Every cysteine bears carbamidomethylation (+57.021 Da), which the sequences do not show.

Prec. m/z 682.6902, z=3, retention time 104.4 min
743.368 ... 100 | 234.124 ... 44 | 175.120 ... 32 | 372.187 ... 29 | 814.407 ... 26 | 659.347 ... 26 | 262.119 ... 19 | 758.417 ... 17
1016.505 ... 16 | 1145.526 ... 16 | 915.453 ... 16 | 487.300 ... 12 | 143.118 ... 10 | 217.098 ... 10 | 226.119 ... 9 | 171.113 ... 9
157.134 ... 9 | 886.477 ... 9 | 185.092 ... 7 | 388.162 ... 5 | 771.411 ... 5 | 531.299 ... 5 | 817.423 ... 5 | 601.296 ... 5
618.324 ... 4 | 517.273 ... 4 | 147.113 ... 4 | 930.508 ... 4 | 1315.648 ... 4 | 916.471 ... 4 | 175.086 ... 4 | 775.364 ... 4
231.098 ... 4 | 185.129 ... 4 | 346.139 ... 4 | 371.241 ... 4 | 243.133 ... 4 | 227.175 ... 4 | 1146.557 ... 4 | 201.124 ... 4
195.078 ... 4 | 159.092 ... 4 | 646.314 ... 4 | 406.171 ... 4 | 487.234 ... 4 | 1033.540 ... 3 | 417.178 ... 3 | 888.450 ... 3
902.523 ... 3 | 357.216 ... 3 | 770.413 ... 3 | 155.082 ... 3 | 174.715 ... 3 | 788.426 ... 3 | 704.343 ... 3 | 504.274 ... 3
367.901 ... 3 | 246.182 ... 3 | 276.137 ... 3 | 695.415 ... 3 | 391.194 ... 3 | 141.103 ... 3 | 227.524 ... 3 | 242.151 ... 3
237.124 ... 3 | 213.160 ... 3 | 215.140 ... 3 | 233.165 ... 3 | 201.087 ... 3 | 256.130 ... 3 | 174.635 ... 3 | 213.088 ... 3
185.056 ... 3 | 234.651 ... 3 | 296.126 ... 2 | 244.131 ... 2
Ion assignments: 175.120 is y1 +R, 517.273 is y4 +NLD, 646.314 is y5 +E, 743.368 is y6 +P, 372.187 is y6++, 814.407 is y7 +A, 915.453 is y8 +T, 1016.505 is y9 +T, 1145.526 is y10 +E, 1315.648 is y12 +GI, 771.411 is y14++ +LI, 262.119 is b2 +NF, 406.171 is b4 +GS, 618.324 is b6 +VL, 788.426 is b8 +IG, 388.162 is b4-H2O, 487.234 is b5-H2O, 601.296 is b6-NH3, 770.413 is b8-H2O, 234.124 is a2, 143.118 is int. IG-CO, 171.113 is int. IG, 213.088 is int. ET-H2O, 213.160 is int. VL, 215.140 is int. IE-CO, 226.119 is int. GSV-H2O, 227.175 is int. LI, 231.098 is int. ET, 243.133 is int. IE, 244.131 is int. GSV, 357.216 is int. GSVL, 391.194 is int. FGSV
Possible sequences:
1) NFGSVLIGIETTAPENLDR - 99%
PTMs: none | Monoisotopic mass: 2045.0429 Da | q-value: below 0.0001 | Source protein: L-threonine dehydratase (ilvA, A1AZB5) | Protein's organism: Paracoccus denitrificans | Precursor neutral mass: 2045.049 Da
Probable co-eluting peptide: ENDQSAWALFQVGDAAVAR [z=3] - 487.300 is y5, 659.347 is y7, 758.417 is y8, 886.477 is y9, 1033.540 is y10

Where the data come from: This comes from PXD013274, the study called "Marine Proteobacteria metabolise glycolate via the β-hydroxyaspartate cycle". The sample comes from Paracoccus denitrificans PD1222. Proteins were cut into peptides with trypsin. For these measurements the instrument was Q Exactive.